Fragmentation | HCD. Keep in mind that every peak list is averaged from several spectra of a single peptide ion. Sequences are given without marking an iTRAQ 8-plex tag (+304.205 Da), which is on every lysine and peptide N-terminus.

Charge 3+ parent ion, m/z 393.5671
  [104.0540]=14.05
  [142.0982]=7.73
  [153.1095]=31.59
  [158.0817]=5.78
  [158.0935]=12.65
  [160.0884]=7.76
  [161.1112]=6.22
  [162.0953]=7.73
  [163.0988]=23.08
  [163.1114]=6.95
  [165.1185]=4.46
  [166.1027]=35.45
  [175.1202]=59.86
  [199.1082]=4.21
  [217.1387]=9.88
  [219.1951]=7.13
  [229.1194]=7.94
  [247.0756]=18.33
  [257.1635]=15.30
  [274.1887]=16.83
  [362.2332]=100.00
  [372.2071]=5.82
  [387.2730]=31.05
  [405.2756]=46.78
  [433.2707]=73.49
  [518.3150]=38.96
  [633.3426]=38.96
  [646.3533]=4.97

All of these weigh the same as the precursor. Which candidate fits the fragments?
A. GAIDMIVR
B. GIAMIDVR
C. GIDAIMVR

A, which is GAIDMIVR. Matched b and y ions: 7 for A, 4 for B and 4 for C.

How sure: near certain
Fragment ions: 175.1202 -> y1, 274.1887 -> y2, 387.2730 -> y3, 518.3150 -> y4, 633.3426 -> y5, 362.2332 -> b1, 433.2707 -> b2, 158.0935 -> y1-NH3, 257.1635 -> y2-NH3, 405.2756 -> a2, 229.1194 -> int ID, 247.0756 -> int DM, 104.0540 -> immonium M